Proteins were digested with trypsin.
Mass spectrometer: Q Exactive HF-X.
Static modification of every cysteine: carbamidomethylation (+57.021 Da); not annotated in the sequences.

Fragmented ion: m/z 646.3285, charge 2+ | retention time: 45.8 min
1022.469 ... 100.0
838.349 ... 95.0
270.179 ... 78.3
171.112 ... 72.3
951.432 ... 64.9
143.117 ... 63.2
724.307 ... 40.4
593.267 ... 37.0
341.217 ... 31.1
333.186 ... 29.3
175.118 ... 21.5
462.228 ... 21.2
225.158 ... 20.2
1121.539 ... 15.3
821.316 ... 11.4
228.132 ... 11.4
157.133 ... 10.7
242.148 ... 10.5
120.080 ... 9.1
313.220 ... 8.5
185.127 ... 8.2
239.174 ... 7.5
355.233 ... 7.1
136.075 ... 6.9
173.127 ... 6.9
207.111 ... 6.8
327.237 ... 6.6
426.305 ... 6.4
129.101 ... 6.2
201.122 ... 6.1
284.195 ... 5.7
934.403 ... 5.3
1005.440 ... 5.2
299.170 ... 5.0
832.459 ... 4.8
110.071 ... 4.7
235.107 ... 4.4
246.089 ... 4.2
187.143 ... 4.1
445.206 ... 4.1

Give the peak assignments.
mz,ion
175.118,y1
333.186,y3
462.228,y4
593.267,y5
724.307,y6
838.349,y7
951.432,y8
1022.469,y9
1121.539,y10
171.112,b2
270.179,b3
341.217,b4
445.206,y4-NH3
821.316,y7-NH3
934.403,y8-NH3
1005.440,y9-NH3
143.117,a2
313.220,a4
157.133,int AL-CO
185.127,int AL
228.132,int LN
246.089,int NM
284.195,int LVA
299.170,int ALN

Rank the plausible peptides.
GLVALNMMEGTR 0.99

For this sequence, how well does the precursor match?
Taking 646.3285 as the calculated m/z, the error equals 0.0 ppm.

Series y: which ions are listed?
y1, y3, y4, y5, y6, y7, y8, y9 and y10.

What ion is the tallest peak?
The m/z 1022.469 peak is y9, meaning the last 9 residues (ALNMMEGTR), charge 1+.

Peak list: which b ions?
b2, b3 and b4.